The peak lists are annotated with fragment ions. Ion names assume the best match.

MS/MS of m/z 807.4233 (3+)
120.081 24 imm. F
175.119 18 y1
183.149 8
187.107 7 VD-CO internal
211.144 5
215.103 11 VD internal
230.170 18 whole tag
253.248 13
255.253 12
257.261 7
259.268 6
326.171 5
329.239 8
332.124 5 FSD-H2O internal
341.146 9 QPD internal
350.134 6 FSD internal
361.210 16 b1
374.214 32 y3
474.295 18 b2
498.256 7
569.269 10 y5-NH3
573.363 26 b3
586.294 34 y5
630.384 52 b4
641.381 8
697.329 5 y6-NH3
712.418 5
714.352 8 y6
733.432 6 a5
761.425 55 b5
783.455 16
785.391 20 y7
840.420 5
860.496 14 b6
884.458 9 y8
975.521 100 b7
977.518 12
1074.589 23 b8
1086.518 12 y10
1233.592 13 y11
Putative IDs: {"[+229.1629]-MLVGMVDVIFSDVAQPDQAR": "near certain"}
PTMs: a TMT 6/10/11-plex tag on the N-terminus | Formula: C103[13C]4H175N26[15N]O32S2 | Mass error: +1.6 ppm | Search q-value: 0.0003 | Observed mass: 2419.248 Da

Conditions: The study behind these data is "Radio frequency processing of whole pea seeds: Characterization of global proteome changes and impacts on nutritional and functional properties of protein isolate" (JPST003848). Species: Lathyrus oleraceus subsp. oleraceus. The sample: material: seed protein isolate. Proteolysis: trypsin. Spectra from Q Exactive.